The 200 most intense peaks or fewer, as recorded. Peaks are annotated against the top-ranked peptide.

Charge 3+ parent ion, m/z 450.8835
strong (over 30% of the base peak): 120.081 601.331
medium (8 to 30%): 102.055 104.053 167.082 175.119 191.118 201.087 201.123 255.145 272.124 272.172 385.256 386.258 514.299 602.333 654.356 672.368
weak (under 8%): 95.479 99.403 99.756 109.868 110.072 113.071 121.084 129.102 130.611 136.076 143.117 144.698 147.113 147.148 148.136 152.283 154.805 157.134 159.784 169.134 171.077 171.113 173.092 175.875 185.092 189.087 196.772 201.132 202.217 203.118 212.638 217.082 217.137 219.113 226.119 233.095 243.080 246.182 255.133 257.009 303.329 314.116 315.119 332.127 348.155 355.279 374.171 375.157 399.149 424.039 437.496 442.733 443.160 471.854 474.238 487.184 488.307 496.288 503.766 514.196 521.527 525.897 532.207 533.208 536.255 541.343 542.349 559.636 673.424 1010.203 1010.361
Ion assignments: a1 = 102.06, imm. M = 104.05, imm. F = 120.08, imm. F isotope = 121.08, int. AE-CO = 173.09, y1 = 175.12, int. SE-CO = 189.09, int. AF-CO = 191.12, int. AE = 201.09, int. SE = 217.08, int. AF = 219.11, a2 = 233.10, b2-H2O = 243.08, y2-NH3 = 255.15, int. AEA = 272.12, y2 = 272.17, b3-H2O = 314.12, b3 = 332.13, int. EAF = 348.16, y3 = 385.26, y3 isotope = 386.26, b4-H2O = 443.16, y4-H2O = 496.29, b5-H2O = 514.20, y4 = 514.30, b5 = 532.21, y5 = 601.33, y5 isotope = 602.33, y6-H2O = 654.36, y6 = 672.37
Interpretation: EMAEAFASEIPR (confidence 0.99)
Modified residues: none | Chemical formula: C58H91N15O20S | Matched intensity: 64% | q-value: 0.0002 | Observed mass: 1349.629 Da

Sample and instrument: Species of origin: Dicentrarchus labrax. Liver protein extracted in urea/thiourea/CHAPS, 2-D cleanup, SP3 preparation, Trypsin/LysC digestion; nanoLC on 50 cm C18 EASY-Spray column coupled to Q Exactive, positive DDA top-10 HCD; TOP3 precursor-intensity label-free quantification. Experimental condition: material: liver; time: 85 days of feeding. The protease used was trypsin. What were the spectra measured on? Q Exactive.